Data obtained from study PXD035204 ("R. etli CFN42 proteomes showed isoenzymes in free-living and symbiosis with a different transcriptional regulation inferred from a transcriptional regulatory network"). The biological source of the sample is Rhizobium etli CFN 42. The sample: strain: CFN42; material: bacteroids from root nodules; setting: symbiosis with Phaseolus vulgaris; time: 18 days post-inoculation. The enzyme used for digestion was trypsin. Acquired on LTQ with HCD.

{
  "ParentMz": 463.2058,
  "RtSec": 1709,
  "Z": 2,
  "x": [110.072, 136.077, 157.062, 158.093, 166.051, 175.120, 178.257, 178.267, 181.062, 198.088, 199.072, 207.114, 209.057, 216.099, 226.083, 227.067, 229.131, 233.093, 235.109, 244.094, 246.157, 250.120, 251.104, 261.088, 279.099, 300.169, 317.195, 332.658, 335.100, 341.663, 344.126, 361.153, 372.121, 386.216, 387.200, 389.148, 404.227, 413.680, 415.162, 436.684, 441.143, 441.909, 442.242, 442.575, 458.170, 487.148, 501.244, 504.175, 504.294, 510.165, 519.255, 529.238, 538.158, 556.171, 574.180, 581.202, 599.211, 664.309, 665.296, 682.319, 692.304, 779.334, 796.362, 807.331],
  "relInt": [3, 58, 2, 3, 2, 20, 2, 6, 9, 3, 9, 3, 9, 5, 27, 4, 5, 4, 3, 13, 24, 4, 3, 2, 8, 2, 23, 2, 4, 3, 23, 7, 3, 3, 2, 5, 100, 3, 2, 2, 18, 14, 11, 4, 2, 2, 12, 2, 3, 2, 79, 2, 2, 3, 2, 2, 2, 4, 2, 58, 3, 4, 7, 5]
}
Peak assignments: 175.120 is y1 +R, 246.157 is y2 +A, 317.195 is y3 +A, 404.227 is y4 +S, 519.255 is y5 +D, 682.319 is y6 +Y, 341.663 is y6 2+, 796.362 is y7 +N, 244.094 is b2 +EN, 158.093 is y1-NH3, 229.131 is y2-NH3, 300.169 is y3-NH3, 386.216 is y4-H2O, 387.200 is y4-NH3, 501.244 is y5-H2O, 664.309 is y6-H2O, 665.296 is y6-NH3, 332.658 is y6-H2O 2+, 779.334 is y7-NH3, 226.083 is b2-H2O, 227.067 is b2-NH3, 389.148 is b3-H2O, 504.175 is b4-H2O, 216.099 is a2, 251.104 is internal YD-CO, 279.099 is internal YD, 136.077 is immonium Y
Sequence: ENYDSAAR (very strong)
Modified residues: none; Formula: C37H56N12O16; Calculated monoisotopic mass: 924.3937 Da; Bonds covered: 7 of 7; Protein match: DNA repair protein RecN (recN, Q2K6D1); Observed mass: 924.397 Da; Order not fixed by the main ion series: none